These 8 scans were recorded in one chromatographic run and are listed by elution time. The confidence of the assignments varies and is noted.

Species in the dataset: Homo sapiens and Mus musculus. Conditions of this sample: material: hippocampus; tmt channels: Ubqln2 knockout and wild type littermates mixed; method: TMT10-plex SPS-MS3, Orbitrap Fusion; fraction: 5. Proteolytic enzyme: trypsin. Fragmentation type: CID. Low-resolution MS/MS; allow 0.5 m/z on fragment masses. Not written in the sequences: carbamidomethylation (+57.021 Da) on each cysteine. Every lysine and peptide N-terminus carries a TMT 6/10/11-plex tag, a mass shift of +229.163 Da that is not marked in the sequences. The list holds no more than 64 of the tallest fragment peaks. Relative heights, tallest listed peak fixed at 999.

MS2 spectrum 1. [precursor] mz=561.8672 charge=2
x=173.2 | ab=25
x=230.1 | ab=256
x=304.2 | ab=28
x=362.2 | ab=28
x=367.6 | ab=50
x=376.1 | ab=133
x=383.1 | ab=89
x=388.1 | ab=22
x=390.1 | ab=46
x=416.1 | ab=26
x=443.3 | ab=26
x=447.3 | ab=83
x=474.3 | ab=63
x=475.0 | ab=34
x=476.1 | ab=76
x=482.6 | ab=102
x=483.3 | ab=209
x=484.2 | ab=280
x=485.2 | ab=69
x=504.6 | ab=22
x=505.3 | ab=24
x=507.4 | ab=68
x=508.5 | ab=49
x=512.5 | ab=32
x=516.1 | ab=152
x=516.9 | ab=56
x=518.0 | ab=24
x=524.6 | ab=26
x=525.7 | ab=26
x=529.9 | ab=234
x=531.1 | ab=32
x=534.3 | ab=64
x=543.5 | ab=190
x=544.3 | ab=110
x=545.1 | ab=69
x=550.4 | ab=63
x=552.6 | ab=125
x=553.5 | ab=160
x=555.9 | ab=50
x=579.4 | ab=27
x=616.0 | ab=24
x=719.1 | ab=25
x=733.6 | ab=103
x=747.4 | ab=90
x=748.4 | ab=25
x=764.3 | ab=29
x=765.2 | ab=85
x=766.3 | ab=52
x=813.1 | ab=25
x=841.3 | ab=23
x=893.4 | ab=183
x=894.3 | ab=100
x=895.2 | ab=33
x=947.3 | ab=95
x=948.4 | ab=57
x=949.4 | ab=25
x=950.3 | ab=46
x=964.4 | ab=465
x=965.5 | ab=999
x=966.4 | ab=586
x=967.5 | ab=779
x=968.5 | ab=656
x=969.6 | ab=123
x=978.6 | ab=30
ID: not identified

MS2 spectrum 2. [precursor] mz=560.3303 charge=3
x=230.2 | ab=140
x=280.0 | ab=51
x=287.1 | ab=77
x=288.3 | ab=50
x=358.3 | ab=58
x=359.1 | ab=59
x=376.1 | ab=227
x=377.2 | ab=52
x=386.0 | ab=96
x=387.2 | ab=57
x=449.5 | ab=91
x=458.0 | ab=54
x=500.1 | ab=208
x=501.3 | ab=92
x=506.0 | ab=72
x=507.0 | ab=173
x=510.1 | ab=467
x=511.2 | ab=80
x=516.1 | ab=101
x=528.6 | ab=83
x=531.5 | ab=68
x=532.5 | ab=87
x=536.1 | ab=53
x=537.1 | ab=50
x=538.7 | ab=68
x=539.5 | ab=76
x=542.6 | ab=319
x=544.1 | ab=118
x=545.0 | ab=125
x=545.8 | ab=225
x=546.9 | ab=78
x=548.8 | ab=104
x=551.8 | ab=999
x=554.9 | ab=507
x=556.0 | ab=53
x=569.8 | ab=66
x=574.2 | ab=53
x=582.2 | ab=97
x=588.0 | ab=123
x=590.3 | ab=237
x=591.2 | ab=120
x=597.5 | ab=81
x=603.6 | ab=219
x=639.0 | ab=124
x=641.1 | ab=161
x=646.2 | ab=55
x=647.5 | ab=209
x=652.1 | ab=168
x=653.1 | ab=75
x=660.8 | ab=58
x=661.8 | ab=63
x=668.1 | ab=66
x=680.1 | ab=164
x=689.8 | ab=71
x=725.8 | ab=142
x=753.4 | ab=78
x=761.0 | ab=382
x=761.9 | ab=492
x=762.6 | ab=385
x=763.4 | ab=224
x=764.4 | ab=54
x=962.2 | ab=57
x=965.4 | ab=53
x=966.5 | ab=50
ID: no peptide assigned

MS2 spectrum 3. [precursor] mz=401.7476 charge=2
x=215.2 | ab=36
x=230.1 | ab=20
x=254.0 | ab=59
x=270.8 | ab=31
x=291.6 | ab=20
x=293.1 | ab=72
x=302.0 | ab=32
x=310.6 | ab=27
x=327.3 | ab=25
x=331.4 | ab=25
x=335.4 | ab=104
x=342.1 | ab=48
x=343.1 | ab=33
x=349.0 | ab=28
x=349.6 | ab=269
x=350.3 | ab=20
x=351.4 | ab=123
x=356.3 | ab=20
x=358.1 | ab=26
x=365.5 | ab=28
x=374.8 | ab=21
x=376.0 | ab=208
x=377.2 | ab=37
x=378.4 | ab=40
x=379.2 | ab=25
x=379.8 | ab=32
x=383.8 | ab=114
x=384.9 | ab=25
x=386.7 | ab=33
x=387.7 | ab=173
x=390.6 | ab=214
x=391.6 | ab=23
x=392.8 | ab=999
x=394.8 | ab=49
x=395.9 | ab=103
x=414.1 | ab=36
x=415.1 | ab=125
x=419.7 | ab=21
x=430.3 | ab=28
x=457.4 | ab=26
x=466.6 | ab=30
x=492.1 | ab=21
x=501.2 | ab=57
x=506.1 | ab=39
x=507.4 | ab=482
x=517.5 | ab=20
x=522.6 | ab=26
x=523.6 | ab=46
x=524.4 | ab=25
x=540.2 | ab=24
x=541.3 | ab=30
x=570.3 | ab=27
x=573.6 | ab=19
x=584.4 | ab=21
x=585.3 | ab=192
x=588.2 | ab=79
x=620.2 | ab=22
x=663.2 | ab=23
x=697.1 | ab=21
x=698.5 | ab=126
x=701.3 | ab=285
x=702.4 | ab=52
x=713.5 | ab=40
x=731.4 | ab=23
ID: no reliable match

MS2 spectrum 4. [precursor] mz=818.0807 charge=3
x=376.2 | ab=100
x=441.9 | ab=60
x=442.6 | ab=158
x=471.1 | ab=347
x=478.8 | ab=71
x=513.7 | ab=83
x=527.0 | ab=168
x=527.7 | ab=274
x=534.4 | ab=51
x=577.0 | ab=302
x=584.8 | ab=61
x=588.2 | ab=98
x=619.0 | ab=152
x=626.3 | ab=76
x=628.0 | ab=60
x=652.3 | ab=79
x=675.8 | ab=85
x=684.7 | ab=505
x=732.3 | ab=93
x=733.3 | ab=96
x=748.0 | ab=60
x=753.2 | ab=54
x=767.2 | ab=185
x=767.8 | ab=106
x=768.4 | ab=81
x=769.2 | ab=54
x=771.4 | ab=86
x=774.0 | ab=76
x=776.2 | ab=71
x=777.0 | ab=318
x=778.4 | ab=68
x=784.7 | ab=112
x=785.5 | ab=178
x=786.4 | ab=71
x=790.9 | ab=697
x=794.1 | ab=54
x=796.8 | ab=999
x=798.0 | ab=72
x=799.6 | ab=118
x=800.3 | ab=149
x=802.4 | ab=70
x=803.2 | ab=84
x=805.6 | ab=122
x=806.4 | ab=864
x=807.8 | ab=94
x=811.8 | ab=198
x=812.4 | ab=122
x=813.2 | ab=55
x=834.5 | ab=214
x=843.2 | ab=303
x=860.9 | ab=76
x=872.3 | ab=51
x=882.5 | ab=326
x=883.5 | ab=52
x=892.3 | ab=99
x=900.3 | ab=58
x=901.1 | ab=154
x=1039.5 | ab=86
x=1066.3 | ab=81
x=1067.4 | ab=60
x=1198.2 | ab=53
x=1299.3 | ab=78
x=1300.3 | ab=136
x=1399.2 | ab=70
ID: unknown

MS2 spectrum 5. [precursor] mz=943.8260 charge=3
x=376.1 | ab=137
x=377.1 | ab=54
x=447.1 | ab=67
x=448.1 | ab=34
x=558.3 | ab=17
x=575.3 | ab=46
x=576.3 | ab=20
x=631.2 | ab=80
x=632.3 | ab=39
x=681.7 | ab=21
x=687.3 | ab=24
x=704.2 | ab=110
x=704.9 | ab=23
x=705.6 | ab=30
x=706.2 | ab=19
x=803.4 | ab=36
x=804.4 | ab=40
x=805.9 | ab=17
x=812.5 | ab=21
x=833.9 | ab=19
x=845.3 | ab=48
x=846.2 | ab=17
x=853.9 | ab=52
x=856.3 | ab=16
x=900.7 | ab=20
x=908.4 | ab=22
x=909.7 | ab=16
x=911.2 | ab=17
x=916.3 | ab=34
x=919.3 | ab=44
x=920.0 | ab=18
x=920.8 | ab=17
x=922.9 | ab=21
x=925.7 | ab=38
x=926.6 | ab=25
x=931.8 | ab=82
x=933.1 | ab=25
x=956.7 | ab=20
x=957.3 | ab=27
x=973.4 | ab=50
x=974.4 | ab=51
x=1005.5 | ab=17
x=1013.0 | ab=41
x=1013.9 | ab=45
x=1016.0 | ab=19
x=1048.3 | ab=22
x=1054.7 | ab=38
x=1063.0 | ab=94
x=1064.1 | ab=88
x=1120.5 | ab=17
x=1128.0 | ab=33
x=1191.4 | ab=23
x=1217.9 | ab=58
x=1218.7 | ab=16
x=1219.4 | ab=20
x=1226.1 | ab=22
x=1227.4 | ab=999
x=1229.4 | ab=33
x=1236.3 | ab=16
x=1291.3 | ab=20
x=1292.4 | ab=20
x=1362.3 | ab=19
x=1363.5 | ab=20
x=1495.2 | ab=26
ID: no reliable match

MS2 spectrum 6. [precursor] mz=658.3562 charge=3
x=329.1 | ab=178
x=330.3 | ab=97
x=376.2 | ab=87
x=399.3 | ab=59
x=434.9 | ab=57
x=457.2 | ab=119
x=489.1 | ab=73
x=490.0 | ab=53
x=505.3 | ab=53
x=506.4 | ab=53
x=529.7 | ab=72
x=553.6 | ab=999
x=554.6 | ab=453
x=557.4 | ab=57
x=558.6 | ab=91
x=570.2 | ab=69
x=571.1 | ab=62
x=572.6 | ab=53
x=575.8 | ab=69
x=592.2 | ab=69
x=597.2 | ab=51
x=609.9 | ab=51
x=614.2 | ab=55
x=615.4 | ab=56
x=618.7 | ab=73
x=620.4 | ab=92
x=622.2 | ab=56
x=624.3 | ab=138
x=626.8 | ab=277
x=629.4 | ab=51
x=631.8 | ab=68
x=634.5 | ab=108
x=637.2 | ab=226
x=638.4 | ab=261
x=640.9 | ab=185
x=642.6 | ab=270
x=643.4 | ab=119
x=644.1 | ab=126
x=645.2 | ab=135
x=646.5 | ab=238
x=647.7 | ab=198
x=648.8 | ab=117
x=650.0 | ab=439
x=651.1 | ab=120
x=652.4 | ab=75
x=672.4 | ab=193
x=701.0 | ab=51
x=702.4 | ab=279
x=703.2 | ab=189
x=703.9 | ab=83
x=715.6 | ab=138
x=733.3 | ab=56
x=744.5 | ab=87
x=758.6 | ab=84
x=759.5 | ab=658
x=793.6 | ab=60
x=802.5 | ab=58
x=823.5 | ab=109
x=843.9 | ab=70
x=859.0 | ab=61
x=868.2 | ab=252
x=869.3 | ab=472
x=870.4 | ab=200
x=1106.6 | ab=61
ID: EPDEPAPPEVLLQPGR (prob. 0.35)
Fragment ions:
- 329.1: y3
- 457.2: y4
- 570.2: y5
- 553.6: y10 2+
- 759.5: y14 2+
- 868.2: b6

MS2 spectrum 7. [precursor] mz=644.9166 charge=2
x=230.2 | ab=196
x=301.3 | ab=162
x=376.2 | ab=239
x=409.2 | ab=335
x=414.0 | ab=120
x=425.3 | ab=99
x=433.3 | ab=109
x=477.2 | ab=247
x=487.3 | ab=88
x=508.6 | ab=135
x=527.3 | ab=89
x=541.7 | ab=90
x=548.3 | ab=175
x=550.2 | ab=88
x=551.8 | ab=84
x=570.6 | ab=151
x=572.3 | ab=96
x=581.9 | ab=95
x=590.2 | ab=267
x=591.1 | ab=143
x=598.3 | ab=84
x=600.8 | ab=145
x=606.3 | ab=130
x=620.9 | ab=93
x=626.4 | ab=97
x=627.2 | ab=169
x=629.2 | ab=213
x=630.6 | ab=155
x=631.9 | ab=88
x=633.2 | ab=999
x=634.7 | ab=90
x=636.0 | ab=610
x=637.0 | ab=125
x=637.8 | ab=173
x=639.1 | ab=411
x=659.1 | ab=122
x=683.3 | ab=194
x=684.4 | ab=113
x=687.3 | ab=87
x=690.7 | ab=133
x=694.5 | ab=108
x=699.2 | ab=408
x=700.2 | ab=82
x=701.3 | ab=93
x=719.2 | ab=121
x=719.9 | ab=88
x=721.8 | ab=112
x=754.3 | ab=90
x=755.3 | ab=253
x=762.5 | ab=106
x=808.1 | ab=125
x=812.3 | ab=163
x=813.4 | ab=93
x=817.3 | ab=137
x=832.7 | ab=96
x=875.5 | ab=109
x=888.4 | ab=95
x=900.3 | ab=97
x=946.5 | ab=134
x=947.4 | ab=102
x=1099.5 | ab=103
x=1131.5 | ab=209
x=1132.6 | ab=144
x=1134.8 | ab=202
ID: INIIETK (prob. 0.75) / LNLLETK (prob. 0.15)
Fragment ions (top candidate):
- 376.2: y1
- 477.2: y2
- 606.3: y3
- 719.2: y4
- 946.5: y6
- 683.3: b4
- 812.3: b5
- 701.3: y4-H2O
- 636.0: parent-H2O 2+
- 684.4: b4 isotope
- 813.4: b5 isotope
- 947.4: y6 isotope

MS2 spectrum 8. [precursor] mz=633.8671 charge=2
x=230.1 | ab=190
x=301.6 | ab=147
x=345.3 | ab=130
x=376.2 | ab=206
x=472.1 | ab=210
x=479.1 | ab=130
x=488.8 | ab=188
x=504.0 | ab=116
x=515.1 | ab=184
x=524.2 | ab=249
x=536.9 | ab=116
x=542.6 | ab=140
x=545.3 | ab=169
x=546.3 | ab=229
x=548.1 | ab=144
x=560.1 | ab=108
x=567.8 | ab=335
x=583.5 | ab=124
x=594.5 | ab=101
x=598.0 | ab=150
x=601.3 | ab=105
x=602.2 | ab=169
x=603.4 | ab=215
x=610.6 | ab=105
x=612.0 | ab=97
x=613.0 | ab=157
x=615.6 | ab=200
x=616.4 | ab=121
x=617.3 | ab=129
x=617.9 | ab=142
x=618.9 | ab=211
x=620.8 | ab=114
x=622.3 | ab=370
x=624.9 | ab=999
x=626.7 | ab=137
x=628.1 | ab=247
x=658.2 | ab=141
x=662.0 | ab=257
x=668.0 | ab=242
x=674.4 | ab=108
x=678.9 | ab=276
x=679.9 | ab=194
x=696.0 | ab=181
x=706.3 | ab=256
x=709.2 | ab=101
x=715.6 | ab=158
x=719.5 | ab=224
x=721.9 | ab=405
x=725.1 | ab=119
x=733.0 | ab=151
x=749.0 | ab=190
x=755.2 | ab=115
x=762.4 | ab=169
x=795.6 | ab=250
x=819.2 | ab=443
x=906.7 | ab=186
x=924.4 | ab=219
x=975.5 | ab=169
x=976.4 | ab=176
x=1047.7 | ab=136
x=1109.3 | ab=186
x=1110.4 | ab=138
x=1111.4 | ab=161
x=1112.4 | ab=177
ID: LESFISSVR (prob. 0.55)
Fragment ions:
- 924.4: y8
- 472.1: b2
- 706.3: b4
- 819.2: b5
- 975.5: b7-H2O
- 624.9: parent-H2O 2+